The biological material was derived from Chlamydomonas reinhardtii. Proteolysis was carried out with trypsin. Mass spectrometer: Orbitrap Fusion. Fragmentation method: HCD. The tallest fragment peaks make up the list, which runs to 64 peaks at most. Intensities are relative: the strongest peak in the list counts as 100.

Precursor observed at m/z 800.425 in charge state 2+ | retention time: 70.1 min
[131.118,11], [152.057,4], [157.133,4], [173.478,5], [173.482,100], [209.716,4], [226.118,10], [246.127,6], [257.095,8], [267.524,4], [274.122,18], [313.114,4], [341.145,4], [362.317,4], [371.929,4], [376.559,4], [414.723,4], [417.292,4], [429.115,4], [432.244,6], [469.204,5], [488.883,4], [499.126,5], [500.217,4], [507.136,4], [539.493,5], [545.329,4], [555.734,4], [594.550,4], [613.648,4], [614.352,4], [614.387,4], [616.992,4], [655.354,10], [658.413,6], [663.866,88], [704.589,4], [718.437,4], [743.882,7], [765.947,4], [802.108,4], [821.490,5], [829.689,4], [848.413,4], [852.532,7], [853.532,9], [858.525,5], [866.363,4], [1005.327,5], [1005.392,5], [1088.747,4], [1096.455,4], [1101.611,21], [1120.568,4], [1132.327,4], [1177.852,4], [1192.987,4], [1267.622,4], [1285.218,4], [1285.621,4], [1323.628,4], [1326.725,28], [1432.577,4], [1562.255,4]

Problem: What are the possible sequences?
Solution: LC[+57.0215]PQDQTVLLTSPK (prob. 99%)

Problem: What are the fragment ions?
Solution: 663.87 -> y12^2, 1326.73 -> y12, 1101.61 -> y10, 274.12 -> b2, 655.35 -> y12-NH3^2, 743.88 -> y13^2, 246.13 -> a2, 658.41 -> y6, 432.24 -> y4, 469.20 -> PQDQ internal, 858.53 -> y8, 341.15 -> PQD internal, 545.33 -> y5

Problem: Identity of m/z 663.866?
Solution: It is y12^2 at m/z 663.866: the last 12 residues (PQDQTVLLTSPK), charge 2+.